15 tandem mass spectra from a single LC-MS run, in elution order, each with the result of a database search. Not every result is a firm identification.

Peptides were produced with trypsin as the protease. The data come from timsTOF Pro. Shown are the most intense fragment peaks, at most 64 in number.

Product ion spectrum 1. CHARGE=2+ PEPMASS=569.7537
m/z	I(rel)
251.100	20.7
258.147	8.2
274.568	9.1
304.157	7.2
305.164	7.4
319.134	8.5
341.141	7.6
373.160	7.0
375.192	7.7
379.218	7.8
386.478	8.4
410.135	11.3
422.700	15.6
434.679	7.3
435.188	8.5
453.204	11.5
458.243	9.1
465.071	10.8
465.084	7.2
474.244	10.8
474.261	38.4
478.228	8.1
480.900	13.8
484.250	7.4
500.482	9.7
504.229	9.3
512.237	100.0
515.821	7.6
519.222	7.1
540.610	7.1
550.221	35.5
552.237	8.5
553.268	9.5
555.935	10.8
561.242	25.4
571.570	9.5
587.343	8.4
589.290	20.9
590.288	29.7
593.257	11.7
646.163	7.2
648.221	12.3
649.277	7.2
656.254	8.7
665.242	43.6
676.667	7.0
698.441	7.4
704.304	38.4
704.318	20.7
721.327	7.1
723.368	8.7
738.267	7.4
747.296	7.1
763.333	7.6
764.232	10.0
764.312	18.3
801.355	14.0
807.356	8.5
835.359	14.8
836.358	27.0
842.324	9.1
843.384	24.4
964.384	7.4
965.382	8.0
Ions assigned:
304.157 y2
375.192 y3
474.261 y4
589.290 y5
704.318 y6
512.237 y8^2+
435.188 b3
550.221 b4
665.242 b5
764.312 b6
835.359 b7
964.384 b8
843.384 y7-NH3
648.221 b5-NH3
747.296 b6-NH3
251.100 a2
807.356 a7
561.242 parent-NH3^2+
965.382 b8 iso1
Likeliest peptide: DYRDDVAER
Confidence: high, 99%
Close rivals: none in contention
Modifications: none
Molecular formula: C46H71N15O19
Matched intensity: 48%
Cleavages seen: 7 of 8

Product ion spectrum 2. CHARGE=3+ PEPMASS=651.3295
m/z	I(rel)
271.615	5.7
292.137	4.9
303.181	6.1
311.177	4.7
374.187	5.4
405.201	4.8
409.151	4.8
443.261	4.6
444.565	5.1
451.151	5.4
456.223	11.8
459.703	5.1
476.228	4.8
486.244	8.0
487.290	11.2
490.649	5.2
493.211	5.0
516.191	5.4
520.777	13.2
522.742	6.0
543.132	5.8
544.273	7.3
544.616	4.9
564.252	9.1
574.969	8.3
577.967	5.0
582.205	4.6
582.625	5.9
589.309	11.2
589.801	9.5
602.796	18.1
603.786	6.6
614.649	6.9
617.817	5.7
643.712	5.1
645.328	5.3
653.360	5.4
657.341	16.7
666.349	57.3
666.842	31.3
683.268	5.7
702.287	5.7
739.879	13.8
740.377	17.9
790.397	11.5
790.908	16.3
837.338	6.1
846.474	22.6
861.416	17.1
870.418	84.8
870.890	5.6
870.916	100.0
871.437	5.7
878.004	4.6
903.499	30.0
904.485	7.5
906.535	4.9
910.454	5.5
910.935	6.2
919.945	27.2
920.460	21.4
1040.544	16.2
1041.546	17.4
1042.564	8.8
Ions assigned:
303.181 y2
487.290 y4
846.474 y7
903.499 y8
1040.544 y9
520.777 y9^2+
589.309 y10^2+
617.817 y11^2+
666.349 y12^2+
739.879 y13^2+
790.397 y14^2+
870.418 y15^2+
919.945 y16^2+
861.416 y15-H2O^2+
910.935 y16-H2O^2+
456.223 b4-H2O
645.328 parent-H2O^3+
292.137 PGH internal
409.151 C[Carbamidomethyl]TF internal
740.377 y13^2+ iso1
870.916 y15^2+ iso1
1041.546 y9 iso1
Likeliest peptide: IVC[Carbamidomethyl]TFPGHHGPVYALQR
Confidence: high, 99%
Close rivals: none in contention
Modifications: carbamidomethylation on C3
Molecular formula: C89H134N26O22S
Matched intensity: 61%
Cleavages seen: 12 of 16

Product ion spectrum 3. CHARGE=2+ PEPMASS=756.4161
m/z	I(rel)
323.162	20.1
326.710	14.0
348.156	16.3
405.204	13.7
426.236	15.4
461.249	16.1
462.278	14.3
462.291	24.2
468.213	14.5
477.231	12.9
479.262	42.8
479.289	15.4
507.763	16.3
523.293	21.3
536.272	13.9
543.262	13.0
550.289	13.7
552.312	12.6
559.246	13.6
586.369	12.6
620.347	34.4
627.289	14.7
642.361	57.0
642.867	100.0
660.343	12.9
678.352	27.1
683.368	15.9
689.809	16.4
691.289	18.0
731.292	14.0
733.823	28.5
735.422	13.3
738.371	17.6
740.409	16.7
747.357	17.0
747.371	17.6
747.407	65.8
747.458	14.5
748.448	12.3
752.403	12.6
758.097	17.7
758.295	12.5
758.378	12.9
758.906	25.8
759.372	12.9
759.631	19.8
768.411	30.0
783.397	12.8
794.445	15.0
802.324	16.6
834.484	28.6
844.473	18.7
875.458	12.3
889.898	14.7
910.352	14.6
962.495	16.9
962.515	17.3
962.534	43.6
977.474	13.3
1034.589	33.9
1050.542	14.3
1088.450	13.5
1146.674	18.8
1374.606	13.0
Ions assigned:
462.291 y4
620.347 y6
834.484 y8
962.534 y9
1146.674 y11
642.361 y12^2+
479.262 b4
550.289 b5
678.352 b6
1050.542 b10
683.368 b13^2+
461.249 b4-H2O
660.343 b6-H2O
875.458 b8-NH3
962.495 b9-NH3
747.407 parent-H2O^2+
Likeliest peptide: EVHLAQLTSATLTK
Confidence: high, 99%
Close rivals: none in contention
Modifications: none
Molecular formula: C66H114N18O22
Matched intensity: 34%
Cleavages seen: 8 of 13

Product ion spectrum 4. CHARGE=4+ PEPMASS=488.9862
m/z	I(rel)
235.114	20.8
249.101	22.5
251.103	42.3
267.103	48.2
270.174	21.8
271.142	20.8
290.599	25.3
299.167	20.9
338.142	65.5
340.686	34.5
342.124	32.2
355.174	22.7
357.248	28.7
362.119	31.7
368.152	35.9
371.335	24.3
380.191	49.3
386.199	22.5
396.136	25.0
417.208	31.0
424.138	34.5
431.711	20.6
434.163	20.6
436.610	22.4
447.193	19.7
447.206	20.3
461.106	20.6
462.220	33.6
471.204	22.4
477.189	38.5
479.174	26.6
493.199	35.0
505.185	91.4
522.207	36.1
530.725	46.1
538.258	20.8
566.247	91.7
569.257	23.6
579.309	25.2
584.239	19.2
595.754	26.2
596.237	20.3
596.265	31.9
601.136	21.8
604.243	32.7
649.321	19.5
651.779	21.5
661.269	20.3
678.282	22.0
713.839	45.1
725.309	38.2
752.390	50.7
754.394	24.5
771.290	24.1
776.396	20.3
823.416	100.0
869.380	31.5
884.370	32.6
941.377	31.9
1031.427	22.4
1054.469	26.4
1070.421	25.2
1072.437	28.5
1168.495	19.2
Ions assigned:
357.248 y3
752.390 y6
823.416 y7
713.839 y12^2+
1031.427 b8
299.167 y5-H2O^2+
725.309 b12-H2O^2+
Likeliest peptide: FLEHPEDYVAHEEPLK
Confidence: fairly high, 90%
Close rivals: none in contention
Modifications: none
Molecular formula: C90H129N21O28
Matched intensity: 15%
Cleavages seen: 5 of 15

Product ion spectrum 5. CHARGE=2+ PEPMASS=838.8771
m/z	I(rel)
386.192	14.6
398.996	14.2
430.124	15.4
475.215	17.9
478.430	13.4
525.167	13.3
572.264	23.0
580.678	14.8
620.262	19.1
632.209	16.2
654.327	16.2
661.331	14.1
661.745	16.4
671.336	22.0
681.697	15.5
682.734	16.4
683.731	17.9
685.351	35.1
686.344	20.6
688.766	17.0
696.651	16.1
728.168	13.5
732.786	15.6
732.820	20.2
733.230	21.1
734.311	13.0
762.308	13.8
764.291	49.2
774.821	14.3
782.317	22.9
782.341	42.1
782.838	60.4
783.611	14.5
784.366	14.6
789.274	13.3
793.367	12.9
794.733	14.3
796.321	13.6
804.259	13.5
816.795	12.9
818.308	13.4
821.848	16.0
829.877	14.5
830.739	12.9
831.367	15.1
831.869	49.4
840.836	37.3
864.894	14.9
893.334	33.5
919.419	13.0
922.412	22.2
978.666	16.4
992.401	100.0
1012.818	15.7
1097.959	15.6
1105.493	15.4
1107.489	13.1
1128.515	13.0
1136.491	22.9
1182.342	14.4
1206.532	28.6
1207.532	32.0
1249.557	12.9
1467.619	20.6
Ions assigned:
475.215 y4
764.291 y6
893.334 y7
992.401 y8
1105.493 y9
1206.532 y10
782.341 y13^2+
572.264 b5
685.351 b6
829.877 parent-H2O^2+
671.336 PMETLV internal
782.838 y13^2+ iso1
1207.532 y10 iso1
Likeliest peptide: LPMETLVEEC[Carbamidomethyl]GENR
Confidence: fairly high, 90%
Close rivals: none in contention
Modifications: carbamidomethylation on C10
Molecular formula: C68H113N19O26S2
Matched intensity: 36%
Cleavages seen: 7 of 13

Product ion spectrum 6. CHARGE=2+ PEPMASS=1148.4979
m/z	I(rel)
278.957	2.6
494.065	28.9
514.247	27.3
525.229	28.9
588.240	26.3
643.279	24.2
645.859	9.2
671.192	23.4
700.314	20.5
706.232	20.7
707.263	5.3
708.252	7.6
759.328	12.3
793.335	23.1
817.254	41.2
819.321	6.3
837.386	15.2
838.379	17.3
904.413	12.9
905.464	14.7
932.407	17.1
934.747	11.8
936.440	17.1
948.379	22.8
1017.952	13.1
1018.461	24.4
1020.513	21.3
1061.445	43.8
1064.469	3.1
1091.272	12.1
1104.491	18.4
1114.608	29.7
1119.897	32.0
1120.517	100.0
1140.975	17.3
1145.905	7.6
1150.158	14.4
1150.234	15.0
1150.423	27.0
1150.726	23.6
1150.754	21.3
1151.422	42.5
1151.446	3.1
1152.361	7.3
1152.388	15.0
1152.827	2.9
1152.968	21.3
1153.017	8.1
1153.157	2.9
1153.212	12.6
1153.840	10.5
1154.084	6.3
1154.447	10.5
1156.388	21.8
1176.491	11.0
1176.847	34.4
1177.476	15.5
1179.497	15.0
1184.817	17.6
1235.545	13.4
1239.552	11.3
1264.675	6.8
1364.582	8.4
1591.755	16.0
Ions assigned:
837.386 y8
936.440 y9
1120.517 y11
1235.545 y12
1364.582 y13
1017.952 y18^2+
706.232 b5
819.321 b6
932.407 b7
1061.445 b8
1176.491 b9
904.413 a7
1018.461 y18^2+ iso1
Likeliest peptide: TC[Carbamidomethyl]HFC[Carbamidomethyl]LLEDPSVGC[Carbamidomethyl]ISGSEK
Confidence: fairly high, 90%
Close rivals: none in contention
Modifications: carbamidomethylation on C2, carbamidomethylation on C5 and carbamidomethylation on C14
Molecular formula: C95H150N26O34S3
Matched intensity: 26%
Cleavages seen: 8 of 19

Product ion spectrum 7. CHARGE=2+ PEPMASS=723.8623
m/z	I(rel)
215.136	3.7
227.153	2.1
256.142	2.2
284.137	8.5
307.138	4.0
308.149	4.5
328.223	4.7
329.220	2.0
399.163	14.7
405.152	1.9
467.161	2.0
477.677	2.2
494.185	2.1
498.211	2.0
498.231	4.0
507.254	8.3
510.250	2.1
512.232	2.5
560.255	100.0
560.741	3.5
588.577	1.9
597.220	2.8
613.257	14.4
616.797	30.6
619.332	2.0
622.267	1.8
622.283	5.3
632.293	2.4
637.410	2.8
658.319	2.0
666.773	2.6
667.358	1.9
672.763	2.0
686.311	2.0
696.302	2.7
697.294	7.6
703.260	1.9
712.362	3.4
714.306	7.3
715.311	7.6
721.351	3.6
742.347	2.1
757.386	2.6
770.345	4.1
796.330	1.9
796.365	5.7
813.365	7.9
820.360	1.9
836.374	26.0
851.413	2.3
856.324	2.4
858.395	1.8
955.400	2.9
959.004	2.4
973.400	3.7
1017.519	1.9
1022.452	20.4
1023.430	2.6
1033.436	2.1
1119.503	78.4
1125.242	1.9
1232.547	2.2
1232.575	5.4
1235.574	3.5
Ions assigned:
307.138 y2
507.254 y4
622.283 y5
721.351 y6
836.374 y7
1022.452 y8
1119.503 y9
560.255 y9^2+
1232.575 y10
616.797 y10^2+
215.136 b2
328.223 b3
256.142 PW-CO internal
284.137 PW internal
399.163 PWD internal
498.231 PWDV internal
613.257 PWDVD internal
714.306 PWDVDT internal
Likeliest peptide: TILPWDVDTVC[Carbamidomethyl]K
Confidence: low, 50%
Close rivals: TIIPWDVDTVC[Carbamidomethyl]K (low, 50%)

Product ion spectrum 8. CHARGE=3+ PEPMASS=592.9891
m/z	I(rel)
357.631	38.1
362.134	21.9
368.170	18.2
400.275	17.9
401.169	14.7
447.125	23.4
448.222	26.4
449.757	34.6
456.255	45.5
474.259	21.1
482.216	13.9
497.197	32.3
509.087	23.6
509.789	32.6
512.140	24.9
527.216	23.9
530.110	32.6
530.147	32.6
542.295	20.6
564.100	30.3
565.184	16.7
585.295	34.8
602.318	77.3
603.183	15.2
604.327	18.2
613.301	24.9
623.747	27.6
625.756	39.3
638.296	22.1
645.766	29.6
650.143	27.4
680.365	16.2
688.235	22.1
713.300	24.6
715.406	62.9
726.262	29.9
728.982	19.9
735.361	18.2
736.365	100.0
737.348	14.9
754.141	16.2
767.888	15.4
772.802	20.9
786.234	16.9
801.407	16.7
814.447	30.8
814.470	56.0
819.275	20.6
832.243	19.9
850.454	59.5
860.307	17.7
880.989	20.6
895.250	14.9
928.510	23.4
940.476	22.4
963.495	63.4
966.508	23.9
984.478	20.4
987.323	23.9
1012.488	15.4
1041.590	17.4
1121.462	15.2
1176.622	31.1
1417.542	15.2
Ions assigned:
474.259 y4
602.318 y5
715.406 y6
814.470 y7
928.510 y8
1041.590 y9
736.365 b7
963.495 b9
456.255 y4-H2O
585.295 y5-NH3
Likeliest peptide: RPPGDNVLNVIQEIGR
Confidence: fairly high, 90%
Close rivals: none in contention
Modifications: none
Molecular formula: C76H129N25O24
Matched intensity: 28%
Cleavages seen: 6 of 15

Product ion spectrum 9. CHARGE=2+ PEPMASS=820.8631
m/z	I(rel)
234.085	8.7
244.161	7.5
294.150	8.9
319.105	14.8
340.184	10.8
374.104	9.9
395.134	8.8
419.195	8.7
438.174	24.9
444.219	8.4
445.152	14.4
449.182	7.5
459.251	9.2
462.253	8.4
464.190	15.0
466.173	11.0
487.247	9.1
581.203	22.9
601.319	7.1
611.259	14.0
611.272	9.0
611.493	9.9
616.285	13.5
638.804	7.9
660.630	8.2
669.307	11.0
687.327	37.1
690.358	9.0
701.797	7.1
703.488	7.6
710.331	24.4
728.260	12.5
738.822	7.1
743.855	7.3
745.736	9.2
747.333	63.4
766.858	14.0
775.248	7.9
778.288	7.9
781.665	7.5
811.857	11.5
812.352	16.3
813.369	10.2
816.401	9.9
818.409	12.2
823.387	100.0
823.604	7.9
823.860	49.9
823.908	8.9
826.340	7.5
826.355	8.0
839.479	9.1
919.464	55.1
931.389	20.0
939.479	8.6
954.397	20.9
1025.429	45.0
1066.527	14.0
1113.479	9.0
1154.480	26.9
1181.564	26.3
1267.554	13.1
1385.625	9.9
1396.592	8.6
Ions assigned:
464.190 y4
611.272 y5
710.331 y6
954.397 y8
1025.429 y9
1154.480 y10
1267.554 y11
1396.592 y12
747.333 y13^2+
487.247 b4
616.285 b5
687.327 b6
931.389 b8
738.822 y13-NH3^2+
669.307 b6-H2O
459.251 a4
811.857 parent-H2O^2+
812.352 parent-NH3^2+
340.184 PEL internal
445.152 EAED internal
Likeliest peptide: FPELEAEDVFDSDK
Confidence: high, 99%
Close rivals: none in contention
Modifications: none
Molecular formula: C73H105N15O28
Matched intensity: 38%
Cleavages seen: 9 of 13

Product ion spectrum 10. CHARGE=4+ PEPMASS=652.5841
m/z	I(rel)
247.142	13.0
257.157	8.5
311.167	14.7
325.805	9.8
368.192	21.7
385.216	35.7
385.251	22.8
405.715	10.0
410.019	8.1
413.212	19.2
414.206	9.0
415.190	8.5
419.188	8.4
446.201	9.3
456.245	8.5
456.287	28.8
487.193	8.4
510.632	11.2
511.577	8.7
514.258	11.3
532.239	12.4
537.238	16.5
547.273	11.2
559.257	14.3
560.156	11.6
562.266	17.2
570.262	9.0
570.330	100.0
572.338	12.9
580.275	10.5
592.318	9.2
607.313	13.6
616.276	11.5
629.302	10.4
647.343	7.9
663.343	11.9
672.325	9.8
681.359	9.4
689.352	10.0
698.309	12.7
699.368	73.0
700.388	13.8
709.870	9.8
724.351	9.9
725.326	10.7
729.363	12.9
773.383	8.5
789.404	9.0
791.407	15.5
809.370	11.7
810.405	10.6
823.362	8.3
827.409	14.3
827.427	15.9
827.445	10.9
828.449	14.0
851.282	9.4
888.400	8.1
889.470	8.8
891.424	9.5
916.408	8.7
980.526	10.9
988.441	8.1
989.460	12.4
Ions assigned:
385.251 y3
456.287 y4
257.157 y5^2+
570.330 y6
699.368 y7
827.427 y8
413.212 b6
891.424 b10
681.359 y7-H2O
810.405 y8-NH3
385.216 a6
419.188 PTGY internal
Likeliest peptide: AGGAGVPAFYTPTGYGTLVQEGGAPIR
Confidence: fairly high, 90%
Close rivals: none in contention
Modifications: none
Molecular formula: C118H179N31O36
Matched intensity: 37%
Cleavages seen: 8 of 26

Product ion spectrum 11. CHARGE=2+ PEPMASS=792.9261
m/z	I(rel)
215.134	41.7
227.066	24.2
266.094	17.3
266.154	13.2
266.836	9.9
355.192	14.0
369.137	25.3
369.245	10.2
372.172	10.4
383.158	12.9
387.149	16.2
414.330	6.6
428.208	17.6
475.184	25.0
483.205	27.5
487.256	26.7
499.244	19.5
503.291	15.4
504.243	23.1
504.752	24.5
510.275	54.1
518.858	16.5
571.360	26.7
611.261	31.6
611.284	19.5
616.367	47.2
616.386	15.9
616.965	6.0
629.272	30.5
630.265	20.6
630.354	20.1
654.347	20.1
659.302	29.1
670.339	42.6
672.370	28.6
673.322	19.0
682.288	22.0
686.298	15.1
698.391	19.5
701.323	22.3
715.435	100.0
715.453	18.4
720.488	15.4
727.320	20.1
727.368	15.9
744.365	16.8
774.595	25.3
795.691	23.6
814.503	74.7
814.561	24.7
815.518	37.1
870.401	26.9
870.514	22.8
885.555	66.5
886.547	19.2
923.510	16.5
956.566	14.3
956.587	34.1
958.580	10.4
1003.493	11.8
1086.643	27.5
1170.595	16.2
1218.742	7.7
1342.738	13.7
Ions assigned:
503.291 y4
616.386 y5
715.453 y6
814.503 y7
885.555 y8
956.587 y9
1342.738 y12
372.172 b3
629.272 b5
483.205 b4-NH3
611.261 b5-H2O
369.137 EQE-H2O internal
387.149 EQE internal
Likeliest peptide: EIEQEAAVVLSQLR
Confidence: high, 99%
Close rivals: none in contention
Modifications: none
Molecular formula: C68H117N19O24
Matched intensity: 25%
Cleavages seen: 8 of 13

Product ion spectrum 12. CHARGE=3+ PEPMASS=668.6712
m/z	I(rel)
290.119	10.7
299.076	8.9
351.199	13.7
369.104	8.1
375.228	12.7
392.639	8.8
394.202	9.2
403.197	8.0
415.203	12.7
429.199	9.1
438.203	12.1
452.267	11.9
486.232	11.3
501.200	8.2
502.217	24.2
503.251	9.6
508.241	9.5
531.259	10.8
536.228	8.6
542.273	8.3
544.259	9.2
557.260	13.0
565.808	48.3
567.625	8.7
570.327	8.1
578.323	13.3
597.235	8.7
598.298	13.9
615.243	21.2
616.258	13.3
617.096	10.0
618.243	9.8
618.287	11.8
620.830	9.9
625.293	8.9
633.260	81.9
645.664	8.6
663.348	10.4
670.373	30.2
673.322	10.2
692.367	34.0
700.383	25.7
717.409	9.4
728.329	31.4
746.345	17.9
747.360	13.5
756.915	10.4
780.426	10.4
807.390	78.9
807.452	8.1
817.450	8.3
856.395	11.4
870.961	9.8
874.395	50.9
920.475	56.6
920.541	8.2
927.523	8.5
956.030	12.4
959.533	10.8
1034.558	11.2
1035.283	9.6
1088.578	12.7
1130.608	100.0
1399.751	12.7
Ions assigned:
351.199 y3
578.323 y5
692.367 y6
807.390 y7
920.475 y8
1130.608 y10
565.808 y10^2+
502.217 b7
633.260 b8
746.345 b9
874.395 b10
620.830 y11-H2O^2+
615.243 b8-H2O
728.329 b9-H2O
856.395 b10-H2O
403.197 SAML internal
Likeliest peptide: AGGSASAMLQPLLDNQVGFK
Confidence: fairly high, 90%
Close rivals: none in contention
Modifications: none
Molecular formula: C87H142N24O28S
Matched intensity: 53%
Cleavages seen: 9 of 19

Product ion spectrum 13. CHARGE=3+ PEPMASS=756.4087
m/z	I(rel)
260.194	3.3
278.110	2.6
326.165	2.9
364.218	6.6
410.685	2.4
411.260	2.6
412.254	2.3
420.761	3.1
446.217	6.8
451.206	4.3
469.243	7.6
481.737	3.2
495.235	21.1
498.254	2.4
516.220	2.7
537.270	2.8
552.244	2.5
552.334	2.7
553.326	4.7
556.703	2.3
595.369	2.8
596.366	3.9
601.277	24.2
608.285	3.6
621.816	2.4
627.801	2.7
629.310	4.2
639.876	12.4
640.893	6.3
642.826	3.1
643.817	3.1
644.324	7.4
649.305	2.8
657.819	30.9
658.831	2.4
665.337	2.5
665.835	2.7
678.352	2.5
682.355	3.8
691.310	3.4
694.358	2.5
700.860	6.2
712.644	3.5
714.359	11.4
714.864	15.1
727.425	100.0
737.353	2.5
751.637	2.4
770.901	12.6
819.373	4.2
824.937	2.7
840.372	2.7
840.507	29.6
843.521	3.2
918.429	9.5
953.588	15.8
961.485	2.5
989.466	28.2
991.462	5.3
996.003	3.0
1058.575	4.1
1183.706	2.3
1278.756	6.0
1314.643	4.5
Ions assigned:
260.194 y2
727.425 y6
364.218 y6^2+
840.507 y7
420.761 y7^2+
953.588 y8
1278.756 y11
639.876 y11^2+
691.310 b7
819.373 b8
918.429 b9
989.466 b10
495.235 b10^2+
601.277 b12^2+
1314.643 b13
657.819 b13^2+
714.359 b14^2+
770.901 b15^2+
412.254 y7-NH3^2+
451.206 b9-NH3^2+
649.305 b13-NH3^2+
996.003 b19-NH3^2+
326.165 PDL internal
552.334 PDLLL internal
714.864 b14^2+ iso1
Likeliest peptide: GPGDNLHQVAPDLLLPEQIIK
Confidence: fairly high, 90%
Close rivals: none in contention
Modifications: none
Molecular formula: C102H167N27O31
Matched intensity: 73%
Cleavages seen: 9 of 20

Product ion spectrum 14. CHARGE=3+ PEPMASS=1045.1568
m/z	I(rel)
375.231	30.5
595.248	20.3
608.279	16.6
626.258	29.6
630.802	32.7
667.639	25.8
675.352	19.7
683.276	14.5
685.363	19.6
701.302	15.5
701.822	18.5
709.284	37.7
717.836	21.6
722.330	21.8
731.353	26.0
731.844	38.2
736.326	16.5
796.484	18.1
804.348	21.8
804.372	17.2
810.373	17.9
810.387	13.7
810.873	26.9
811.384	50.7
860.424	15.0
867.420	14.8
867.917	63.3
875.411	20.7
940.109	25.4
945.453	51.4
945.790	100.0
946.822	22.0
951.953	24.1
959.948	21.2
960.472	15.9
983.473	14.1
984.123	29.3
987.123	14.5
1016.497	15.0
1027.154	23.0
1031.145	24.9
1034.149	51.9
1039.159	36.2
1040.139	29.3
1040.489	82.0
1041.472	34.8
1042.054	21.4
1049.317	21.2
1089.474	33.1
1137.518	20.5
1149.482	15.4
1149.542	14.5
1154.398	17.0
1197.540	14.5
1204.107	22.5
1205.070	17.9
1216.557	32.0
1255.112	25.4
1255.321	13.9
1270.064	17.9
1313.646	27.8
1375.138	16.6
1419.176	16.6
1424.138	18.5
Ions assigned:
685.363 y6
731.353 y14^2+
810.387 y16^2+
1016.497 y19^2+
1204.107 y22^2+
626.258 b6
630.802 y12-NH3^2+
709.284 b7-H2O
1197.540 b11-H2O
1039.159 parent-H2O^3+
Likeliest peptide: EGNPNNTLDFLWLGTPSTMTTSASSHLNK
Confidence: low, 60%
Close rivals: none in contention

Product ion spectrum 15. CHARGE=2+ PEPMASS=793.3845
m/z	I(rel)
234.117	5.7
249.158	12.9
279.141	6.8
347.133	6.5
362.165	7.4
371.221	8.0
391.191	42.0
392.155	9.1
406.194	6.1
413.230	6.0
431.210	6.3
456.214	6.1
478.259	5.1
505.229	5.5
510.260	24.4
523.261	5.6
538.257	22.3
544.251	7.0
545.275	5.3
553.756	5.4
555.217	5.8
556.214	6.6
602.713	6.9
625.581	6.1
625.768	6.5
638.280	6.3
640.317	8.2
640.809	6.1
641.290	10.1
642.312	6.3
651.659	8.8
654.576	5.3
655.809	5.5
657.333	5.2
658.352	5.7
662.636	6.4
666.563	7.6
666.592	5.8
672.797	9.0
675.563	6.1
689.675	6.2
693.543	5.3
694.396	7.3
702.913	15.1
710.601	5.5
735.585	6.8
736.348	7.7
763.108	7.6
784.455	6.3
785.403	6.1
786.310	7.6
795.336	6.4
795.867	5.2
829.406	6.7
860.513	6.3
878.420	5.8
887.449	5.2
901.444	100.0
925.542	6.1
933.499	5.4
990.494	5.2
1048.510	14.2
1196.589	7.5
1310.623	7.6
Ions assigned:
901.444 y7
1048.510 y8
391.191 b3
538.257 b4
249.158 a2
Likeliest peptide: YINFFPESWLNR
Confidence: fairly high, 90%
Close rivals: none in contention
Modifications: none
Molecular formula: C77H104N18O19
Matched intensity: 32%
Cleavages seen: 3 of 11